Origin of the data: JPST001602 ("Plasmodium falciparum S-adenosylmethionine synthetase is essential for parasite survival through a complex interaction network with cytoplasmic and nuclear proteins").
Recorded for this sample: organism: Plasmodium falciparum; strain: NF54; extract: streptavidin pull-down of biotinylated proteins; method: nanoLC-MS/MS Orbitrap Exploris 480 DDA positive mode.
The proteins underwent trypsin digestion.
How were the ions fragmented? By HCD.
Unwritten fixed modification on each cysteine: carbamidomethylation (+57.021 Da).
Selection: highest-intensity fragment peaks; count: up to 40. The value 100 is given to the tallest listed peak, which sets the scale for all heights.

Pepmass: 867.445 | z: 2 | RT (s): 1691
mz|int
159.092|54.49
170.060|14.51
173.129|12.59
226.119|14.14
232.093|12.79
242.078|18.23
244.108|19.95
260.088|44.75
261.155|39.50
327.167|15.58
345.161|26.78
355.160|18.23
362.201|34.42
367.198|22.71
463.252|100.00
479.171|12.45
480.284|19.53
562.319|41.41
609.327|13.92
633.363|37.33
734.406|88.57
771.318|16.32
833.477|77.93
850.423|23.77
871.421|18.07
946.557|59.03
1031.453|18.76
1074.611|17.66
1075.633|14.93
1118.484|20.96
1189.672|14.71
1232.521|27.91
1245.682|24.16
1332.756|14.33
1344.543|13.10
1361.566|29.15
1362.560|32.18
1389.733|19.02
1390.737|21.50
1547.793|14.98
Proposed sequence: WGTGSGNQLVTAVTTNK, 99%
PTMs: none | Formula: C74H120N22O26 | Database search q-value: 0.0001
Marked peaks: 159.09 imm(W); 244.11 b2; 261.16 y2; 345.16 b3; 362.20 y3; 463.25 y4; 562.32 y5; 633.36 y6; 734.41 y7; 833.48 y8; 946.56 y9; 1074.61 y10; 1245.68 y12; 1389.73 y14; 1390.74 y14 13C; 1547.79 y16